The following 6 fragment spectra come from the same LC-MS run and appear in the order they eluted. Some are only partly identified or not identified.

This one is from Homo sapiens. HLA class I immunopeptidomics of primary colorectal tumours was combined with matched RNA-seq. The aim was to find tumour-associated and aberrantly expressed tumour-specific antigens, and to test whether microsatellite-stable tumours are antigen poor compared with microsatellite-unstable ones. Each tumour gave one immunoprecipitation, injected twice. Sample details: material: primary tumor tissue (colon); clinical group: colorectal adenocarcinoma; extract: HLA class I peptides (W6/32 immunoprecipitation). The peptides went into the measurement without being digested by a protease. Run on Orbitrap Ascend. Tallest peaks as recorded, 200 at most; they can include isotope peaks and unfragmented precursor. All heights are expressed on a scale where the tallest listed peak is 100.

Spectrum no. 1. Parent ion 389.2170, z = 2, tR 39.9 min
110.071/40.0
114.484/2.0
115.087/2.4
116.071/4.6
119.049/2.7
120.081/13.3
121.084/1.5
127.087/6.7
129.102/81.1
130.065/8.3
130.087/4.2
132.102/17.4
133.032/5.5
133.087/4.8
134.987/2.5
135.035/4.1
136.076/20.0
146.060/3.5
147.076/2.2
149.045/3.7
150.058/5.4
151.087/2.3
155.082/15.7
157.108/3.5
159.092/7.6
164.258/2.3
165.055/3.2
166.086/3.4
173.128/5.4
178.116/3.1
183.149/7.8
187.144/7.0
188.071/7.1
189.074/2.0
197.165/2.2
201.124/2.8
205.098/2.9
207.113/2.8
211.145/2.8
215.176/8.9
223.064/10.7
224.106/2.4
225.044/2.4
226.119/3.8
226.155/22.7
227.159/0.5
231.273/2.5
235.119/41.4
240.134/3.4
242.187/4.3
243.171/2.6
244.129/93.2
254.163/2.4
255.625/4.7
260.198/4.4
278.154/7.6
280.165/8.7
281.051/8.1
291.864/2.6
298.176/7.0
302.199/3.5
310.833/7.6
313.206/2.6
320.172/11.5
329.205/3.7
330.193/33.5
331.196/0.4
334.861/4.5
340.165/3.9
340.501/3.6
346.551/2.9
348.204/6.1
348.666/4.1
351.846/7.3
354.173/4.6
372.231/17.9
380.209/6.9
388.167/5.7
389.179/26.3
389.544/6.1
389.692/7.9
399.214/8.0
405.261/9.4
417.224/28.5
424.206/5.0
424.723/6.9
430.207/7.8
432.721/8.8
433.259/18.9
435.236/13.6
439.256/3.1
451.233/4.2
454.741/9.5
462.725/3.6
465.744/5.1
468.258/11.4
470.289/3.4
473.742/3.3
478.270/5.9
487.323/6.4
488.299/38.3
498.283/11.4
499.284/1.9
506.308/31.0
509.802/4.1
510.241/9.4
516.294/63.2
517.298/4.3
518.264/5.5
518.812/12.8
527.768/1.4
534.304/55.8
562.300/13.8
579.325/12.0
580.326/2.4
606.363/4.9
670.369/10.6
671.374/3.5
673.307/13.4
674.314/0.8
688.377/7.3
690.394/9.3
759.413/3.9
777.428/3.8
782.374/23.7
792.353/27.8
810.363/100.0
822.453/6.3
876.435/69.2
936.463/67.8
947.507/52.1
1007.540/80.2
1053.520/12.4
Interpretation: HPISVPGA
P(correct): 0.80
Peaks accounted for:
| m/z | ion |
|---|---|
| 147.076 | y2 |
| 244.129 | y3 |
| 235.119 | b2 |
| 348.204 | b3 |
| 435.236 | b4 |
| 534.304 | b5 |
| 688.377 | b7 |
| 226.119 | y3-H2O |
| 330.193 | b3-H2O |
| 417.224 | b4-H2O |
| 516.294 | b5-H2O |
| 670.369 | b7-H2O |
| 506.308 | a5 |
| 380.209 | precursor-H2O²⁺ |
| 280.165 | int PIS-H2O |
| 298.176 | int PIS |
| 110.071 | imm. H |
| 331.196 | b3-H2O isotope |
| 517.298 | b5-H2O isotope |
| 671.374 | b7-H2O isotope |
Looks chimeric with: RYLEKSIKM, charge 3, m/z 389.89; its peaks: y1 150.058, y2 278.154, b2 320.172, b3 433.259, y4 478.270, b4 562.300, y5 606.363, b5 690.394, b6 777.428

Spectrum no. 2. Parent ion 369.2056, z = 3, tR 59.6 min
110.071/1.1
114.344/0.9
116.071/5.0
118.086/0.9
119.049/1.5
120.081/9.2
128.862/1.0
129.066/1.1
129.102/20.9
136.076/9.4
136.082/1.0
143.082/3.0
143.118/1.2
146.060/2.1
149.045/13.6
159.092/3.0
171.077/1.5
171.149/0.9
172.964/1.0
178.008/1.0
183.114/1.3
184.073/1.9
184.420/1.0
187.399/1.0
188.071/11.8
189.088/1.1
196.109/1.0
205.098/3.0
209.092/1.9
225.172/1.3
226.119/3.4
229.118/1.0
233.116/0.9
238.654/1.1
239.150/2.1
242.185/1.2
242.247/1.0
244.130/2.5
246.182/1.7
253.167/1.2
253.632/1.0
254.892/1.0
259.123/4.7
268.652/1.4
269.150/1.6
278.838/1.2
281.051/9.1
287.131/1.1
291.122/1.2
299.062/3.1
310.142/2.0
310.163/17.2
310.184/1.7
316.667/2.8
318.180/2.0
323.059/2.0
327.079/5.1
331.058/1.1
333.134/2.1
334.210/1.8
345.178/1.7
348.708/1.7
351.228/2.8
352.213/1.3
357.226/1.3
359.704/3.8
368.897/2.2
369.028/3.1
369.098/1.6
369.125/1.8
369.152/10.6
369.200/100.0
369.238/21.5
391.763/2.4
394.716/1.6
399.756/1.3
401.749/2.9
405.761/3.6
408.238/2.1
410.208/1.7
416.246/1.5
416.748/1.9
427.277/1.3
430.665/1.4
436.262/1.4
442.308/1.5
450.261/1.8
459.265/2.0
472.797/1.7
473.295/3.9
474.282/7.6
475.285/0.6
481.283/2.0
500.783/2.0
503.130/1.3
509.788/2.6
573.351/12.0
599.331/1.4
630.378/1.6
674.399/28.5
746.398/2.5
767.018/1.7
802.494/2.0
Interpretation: STDKTVRLW
P(correct): 0.99
Mods: none; Explained intensity: 18%; Taxon: Homo sapiens; Residues the ladder does not order: none
Peaks accounted for:
| m/z | ion |
|---|---|
| 205.098 | y1 |
| 318.180 | y2 |
| 474.282 | y3 |
| 573.351 | y4 |
| 674.399 | y5 |
| 802.494 | y6 |
| 401.749 | y6²⁺ |
| 459.265 | y7²⁺ |
| 509.788 | y8²⁺ |
| 189.088 | b2 |
| 316.667 | b6²⁺ |
| 394.716 | b7²⁺ |
| 450.261 | y7-H2O²⁺ |
| 500.783 | y8-H2O²⁺ |
| 171.077 | b2-H2O |
| 345.178 | int TDK |
| 357.226 | int TVR |
| 159.092 | imm. W |
| 475.285 | y3 isotope |

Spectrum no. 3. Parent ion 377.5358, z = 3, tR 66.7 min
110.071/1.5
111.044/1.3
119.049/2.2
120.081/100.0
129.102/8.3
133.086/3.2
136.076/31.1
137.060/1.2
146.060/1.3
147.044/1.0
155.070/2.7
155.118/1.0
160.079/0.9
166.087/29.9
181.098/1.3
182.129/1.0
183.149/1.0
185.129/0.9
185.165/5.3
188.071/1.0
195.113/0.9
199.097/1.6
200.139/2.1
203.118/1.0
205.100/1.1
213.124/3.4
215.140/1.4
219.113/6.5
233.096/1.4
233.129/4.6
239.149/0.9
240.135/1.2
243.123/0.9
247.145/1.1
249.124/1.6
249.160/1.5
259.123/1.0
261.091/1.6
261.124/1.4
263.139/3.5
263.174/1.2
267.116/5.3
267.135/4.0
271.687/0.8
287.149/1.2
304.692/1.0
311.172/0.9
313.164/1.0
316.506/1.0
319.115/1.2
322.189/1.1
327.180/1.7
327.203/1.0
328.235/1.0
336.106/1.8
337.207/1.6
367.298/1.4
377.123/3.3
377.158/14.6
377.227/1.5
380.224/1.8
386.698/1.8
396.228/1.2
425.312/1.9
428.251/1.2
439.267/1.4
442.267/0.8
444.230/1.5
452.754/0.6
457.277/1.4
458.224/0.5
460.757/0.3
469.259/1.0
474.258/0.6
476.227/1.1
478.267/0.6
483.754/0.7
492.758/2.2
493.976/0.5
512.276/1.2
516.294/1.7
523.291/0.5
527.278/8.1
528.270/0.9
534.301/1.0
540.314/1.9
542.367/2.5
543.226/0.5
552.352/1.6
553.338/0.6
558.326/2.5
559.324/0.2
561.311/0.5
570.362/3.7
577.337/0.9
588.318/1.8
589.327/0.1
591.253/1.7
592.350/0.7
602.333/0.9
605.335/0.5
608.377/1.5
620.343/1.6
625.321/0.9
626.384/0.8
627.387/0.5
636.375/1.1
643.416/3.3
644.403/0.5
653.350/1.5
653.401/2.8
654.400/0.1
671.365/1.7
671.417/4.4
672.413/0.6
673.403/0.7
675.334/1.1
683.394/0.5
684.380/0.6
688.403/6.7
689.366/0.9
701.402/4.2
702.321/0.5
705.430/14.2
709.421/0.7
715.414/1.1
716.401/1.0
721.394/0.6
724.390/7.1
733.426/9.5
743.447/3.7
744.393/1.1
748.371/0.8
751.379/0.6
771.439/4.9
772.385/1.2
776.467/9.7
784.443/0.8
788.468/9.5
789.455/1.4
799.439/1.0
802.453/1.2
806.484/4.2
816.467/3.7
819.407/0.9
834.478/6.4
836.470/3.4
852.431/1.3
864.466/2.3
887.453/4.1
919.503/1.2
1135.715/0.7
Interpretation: KAKEIYMTF
P(correct): 0.99
Mods: none; Explained intensity: 46%; Taxon: Homo sapiens; Residues the ladder does not order: K1-A2
Peaks accounted for:
| m/z | ion |
|---|---|
| 166.087 | y1 |
| 267.135 | y2 |
| 200.139 | b2 |
| 328.235 | b3 |
| 457.277 | b4 |
| 570.362 | b5 |
| 733.426 | b6 |
| 864.466 | b7 |
| 249.124 | y2-H2O |
| 543.226 | y4-H2O |
| 182.129 | b2-H2O |
| 439.267 | b4-H2O |
| 552.352 | b5-H2O |
| 553.338 | b5-NH3 |
| 715.414 | b6-H2O |
| 716.401 | b6-NH3 |
| 474.258 | b8-H2O²⁺ |
| 542.367 | a5 |
| 705.430 | a6 |
| 836.470 | a7 |
| 205.100 | int MT-CO |
| 233.096 | int MT |
| 442.267 | int AKEI |
| 120.081 | imm. F |
| 136.076 | imm. Y |
Looks chimeric with: FPYAHRFPP, charge 3, m/z 377.86; its peaks: y2 213.124, y4 516.294, y5 653.350, y6 724.390, b6 772.385, y7 887.453

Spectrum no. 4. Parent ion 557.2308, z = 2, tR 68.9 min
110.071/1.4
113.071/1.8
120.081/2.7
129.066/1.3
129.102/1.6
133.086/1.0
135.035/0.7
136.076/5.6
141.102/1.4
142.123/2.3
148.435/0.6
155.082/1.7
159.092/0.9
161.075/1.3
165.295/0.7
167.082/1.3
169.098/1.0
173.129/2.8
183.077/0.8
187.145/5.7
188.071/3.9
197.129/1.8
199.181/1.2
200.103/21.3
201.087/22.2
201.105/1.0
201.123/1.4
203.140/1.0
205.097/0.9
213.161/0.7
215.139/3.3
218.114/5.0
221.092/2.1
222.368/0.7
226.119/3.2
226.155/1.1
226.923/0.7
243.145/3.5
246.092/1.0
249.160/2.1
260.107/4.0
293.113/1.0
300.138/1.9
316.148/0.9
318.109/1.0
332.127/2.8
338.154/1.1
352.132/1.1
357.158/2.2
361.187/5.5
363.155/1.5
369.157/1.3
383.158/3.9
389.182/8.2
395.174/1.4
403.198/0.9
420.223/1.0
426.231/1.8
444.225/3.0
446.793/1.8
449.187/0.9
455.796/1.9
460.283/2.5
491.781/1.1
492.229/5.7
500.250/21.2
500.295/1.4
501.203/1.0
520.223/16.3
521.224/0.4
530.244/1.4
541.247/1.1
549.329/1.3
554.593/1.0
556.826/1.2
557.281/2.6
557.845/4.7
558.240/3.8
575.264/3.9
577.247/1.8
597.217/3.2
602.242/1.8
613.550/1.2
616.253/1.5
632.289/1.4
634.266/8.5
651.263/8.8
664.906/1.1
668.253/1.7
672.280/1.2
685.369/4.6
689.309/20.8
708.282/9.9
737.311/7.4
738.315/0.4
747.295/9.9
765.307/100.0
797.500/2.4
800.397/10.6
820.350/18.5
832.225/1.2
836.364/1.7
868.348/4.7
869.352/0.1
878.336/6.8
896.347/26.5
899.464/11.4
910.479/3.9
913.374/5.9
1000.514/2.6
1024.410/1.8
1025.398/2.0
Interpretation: MPAGYMGGMQA
P(correct): 0.95
Mods: none; Explained intensity: 55%; Taxon: Homo sapiens; Residues the ladder does not order: M1-A3
Peaks accounted for:
| m/z | ion |
|---|---|
| 218.114 | y2 |
| 300.138 | b3 |
| 357.158 | b4 |
| 520.223 | b5 |
| 651.263 | b6 |
| 708.282 | b7 |
| 765.307 | b8 |
| 896.347 | b9 |
| 1024.410 | b10 |
| 200.103 | y2-H2O |
| 201.087 | y2-NH3 |
| 332.127 | y3-NH3 |
| 747.295 | b8-H2O |
| 878.336 | b9-H2O |
| 492.229 | a5 |
| 737.311 | a8 |
| 868.348 | a9 |
| 129.066 | int AG |
| 141.102 | int PA-CO |
| 169.098 | int PA |
| 221.092 | int GY |
| 226.119 | int PAG |
| 246.092 | int MGG |
| 260.107 | int MQ |
| 352.132 | int GYM |
| 389.182 | int PAGY |
| 577.247 | int PAGYMG |
| 136.076 | imm. Y |
| 201.105 | y2-H2O isotope |
| 521.224 | b5 isotope |
| 738.315 | a8 isotope |
| 869.352 | a9 isotope |
Looks chimeric with: ITVDGKPPTW, charge 2, m/z 557.30; its peaks: y1 205.097, b2 215.139, y3 403.198, y4 500.250, y6 685.369, y7 800.397, y8 899.464, y9 1000.514

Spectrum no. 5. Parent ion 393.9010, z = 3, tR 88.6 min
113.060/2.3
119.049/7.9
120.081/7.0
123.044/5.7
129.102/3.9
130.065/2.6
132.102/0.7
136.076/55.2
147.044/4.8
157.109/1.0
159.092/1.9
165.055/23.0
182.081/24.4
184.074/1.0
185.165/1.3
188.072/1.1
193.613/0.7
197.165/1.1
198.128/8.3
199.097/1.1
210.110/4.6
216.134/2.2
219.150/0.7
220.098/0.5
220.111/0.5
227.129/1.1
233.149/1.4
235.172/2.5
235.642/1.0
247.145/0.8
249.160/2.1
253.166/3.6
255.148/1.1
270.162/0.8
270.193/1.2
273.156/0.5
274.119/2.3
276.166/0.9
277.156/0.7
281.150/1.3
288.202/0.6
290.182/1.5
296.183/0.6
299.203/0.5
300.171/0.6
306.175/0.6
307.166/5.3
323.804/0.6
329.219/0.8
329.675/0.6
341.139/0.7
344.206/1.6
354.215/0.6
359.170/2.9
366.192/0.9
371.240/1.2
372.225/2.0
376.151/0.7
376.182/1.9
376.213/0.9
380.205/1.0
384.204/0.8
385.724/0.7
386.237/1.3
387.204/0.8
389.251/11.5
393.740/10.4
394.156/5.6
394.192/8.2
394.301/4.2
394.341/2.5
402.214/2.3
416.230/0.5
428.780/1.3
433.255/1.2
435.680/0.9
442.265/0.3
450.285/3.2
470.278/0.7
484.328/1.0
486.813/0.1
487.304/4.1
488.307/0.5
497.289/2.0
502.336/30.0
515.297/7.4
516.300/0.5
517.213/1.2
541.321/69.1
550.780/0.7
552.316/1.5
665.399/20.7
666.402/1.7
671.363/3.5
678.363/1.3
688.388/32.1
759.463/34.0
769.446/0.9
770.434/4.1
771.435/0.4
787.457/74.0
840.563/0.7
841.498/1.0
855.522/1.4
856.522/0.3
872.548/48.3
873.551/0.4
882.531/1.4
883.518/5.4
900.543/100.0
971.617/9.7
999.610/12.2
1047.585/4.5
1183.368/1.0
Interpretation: KSWLYLRTL
P(correct): 0.99
Mods: none; Explained intensity: 20%; Taxon: Homo sapiens; Residues the ladder does not order: K1-S2
Peaks accounted for:
| m/z | ion |
|---|---|
| 132.102 | y1 |
| 233.149 | y2 |
| 389.251 | y3 |
| 502.336 | y4 |
| 665.399 | y5 |
| 216.134 | b2 |
| 402.214 | b3 |
| 515.297 | b4 |
| 678.363 | b5 |
| 371.240 | y3-H2O |
| 372.225 | y3-NH3 |
| 484.328 | y4-H2O |
| 384.204 | b3-H2O |
| 497.289 | b4-H2O |
| 487.304 | a4 |
| 387.204 | int SWL |
| 433.255 | int YLR |
| 136.076 | imm. Y |
| 159.092 | imm. W |
| 488.307 | a4 isotope |
| 516.300 | b4 isotope |
| 666.402 | y5 isotope |

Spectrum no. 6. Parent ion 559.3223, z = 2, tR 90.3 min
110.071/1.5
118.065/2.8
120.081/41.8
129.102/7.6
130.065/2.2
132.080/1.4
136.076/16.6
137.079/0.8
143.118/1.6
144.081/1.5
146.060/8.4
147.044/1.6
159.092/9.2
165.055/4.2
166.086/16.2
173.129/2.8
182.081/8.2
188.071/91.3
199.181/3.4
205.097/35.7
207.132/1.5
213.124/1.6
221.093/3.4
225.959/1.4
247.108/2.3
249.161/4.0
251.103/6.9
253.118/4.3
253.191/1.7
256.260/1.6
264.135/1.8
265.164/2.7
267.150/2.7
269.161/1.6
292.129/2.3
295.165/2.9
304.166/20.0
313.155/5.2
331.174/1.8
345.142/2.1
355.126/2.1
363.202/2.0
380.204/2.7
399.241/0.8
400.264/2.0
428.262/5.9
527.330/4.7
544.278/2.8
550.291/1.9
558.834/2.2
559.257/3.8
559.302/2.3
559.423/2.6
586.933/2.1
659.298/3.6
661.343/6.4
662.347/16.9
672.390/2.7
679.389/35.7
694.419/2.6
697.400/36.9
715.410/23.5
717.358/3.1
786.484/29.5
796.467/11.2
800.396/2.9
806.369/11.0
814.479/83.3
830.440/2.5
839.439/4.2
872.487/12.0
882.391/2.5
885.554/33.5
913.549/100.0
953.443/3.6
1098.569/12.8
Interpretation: RASLVTSVVW
P(correct): 0.95
Mods: none; Explained intensity: 50%; Taxon: Homo sapiens; Residues the ladder does not order: R1-L4, T6-S7
Peaks accounted for:
| m/z | ion |
|---|---|
| 205.097 | y1 |
| 304.166 | y2 |
| 428.262 | b4 |
| 527.330 | b5 |
| 715.410 | b7 |
| 814.479 | b8 |
| 913.549 | b9 |
| 872.487 | y8-H2O |
| 697.400 | b7-H2O |
| 796.467 | b8-H2O |
| 400.264 | a4 |
| 786.484 | a8 |
| 885.554 | a9 |
| 159.092 | imm. W |